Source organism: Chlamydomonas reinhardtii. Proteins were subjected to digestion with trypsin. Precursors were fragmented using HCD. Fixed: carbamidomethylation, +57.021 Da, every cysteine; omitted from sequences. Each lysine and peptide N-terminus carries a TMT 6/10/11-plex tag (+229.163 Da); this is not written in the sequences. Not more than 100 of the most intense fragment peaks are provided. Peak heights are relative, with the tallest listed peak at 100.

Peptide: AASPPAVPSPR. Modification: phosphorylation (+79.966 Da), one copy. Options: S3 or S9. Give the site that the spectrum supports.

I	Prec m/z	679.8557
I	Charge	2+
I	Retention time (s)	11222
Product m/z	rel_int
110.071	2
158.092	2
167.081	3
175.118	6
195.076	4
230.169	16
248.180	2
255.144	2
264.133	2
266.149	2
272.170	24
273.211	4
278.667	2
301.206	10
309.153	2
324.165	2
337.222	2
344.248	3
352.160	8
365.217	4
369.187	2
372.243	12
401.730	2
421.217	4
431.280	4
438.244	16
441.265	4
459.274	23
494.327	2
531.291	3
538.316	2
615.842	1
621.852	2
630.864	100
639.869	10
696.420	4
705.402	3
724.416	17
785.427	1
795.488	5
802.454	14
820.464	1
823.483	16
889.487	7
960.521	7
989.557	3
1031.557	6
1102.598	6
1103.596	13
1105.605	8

The modification must be on S9, not on S3, to fit b_3 at 459.274, b_6 at 724.416 and b_7 at 823.483. The answer is S9, corresponding to AASPPAVPS[Phospho]PR.

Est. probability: 0.99
Peak assignments:
y_1-NH3	158.092
y_1	175.118
whole tag	230.169
y_2-NH3	255.144
internal PPA	266.149
y_2	272.170
a_1	273.211
b_1	301.206
a_2	344.248
internal PPAV	365.217
b_2	372.243
y_8-H3PO4 2+	401.730
a_3	431.280
y_4-H3PO4	438.244
b_3-H2O	441.265
b_3	459.274
b_4-H2O	538.316
prec-H3PO4 2+	630.864
a_6	696.420
y_7-H3PO4	705.402
b_6	724.416
a_7	795.488
y_8-H3PO4	802.454
b_7	823.483
y_9-H3PO4	889.487
y_10-H3PO4	960.521
b_9-H3PO4	989.557